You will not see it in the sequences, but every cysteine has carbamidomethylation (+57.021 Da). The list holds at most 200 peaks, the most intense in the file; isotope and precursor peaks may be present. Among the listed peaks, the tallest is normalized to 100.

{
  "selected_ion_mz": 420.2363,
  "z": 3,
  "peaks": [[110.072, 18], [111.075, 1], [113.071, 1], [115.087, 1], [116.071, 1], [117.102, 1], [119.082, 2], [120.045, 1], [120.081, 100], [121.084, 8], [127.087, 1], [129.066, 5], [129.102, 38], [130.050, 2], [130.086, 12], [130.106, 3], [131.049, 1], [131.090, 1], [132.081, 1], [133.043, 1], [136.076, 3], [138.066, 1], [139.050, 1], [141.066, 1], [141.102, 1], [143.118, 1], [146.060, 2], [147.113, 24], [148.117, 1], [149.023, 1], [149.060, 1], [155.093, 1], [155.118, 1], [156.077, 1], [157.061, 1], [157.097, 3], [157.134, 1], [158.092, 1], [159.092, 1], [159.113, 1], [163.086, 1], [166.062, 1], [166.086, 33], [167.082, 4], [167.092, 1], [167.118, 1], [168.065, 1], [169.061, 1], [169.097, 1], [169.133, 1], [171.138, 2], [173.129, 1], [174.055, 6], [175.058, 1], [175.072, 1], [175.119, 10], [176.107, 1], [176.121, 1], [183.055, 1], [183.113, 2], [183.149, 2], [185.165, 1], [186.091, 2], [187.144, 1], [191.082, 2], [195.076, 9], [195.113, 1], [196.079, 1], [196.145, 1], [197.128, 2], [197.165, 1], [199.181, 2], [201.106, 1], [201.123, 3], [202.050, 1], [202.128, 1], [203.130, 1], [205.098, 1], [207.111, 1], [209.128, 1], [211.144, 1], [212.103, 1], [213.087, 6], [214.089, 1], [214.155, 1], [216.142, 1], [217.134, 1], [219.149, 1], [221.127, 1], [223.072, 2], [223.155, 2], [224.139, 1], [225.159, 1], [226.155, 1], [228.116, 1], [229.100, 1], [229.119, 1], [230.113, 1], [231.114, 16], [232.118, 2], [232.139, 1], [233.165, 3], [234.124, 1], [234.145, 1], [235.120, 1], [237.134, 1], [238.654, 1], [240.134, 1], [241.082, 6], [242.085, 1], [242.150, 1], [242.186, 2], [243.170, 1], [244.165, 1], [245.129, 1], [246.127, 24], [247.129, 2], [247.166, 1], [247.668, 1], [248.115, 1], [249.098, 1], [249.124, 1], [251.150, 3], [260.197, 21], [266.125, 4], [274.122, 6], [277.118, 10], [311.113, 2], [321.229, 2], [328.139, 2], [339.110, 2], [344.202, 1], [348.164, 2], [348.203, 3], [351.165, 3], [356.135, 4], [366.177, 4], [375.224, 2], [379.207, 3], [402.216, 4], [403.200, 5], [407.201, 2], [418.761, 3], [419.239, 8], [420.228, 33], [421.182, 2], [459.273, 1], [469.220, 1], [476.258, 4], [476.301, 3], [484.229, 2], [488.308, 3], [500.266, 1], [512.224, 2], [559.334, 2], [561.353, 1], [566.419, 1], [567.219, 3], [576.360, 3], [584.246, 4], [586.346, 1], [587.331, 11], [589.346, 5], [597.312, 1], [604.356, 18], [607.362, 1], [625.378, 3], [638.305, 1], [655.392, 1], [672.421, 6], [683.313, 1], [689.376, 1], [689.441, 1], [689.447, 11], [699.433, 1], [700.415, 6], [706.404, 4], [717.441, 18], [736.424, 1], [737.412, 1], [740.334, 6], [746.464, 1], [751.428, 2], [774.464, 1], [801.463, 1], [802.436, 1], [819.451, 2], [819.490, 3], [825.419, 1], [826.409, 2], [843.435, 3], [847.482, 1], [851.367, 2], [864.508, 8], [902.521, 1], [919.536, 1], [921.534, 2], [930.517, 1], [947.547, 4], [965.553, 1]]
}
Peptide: KPLHQLFTQF - 99%
Modifications: none | Elemental formula: C61H91N15O14 | Calculated mass: 1257.6870 Da | Precursor mass error: +0.1 ppm | Order taken from the database: K1-P2, L3-H4
Assigned peaks: immonium H 110.072; immonium H isotope 111.075; immonium F 120.081; immonium F isotope 121.084; y_1 166.086; y_1 isotope 167.092; b_2-NH3 209.128; b_2 226.155; b_4++ 238.654; y_2-NH3 277.118; b_3-H2O 321.229; internal-PLH 348.203; internal-LHQ 379.207; b_4-NH3 459.273; b_4 476.301; a_5 576.360; b_5-H2O 586.346; b_5-NH3 587.331; internal-PLHQL 589.346; b_5 604.356; a_6 689.447; b_6-H2O 699.433; b_6-NH3 700.415; b_6 717.441; b_7-NH3 847.482; b_7 864.508; b_8-H2O 947.547; b_8 965.553

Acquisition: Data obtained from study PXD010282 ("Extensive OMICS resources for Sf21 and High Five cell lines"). The study's record names Spodoptera frugiperda and Trichoplusia ni. Sample details: strain: Sf21; material: cells; extract: tryptic peptides, high pH reversed-phase prefractionated; method: MaxQuant Andromeda peak list, HCD FTMS. Peptides were generated by digestion with trypsin. Fragment m/z values are singly charged equivalents where a charge could be assigned, and as recorded otherwise.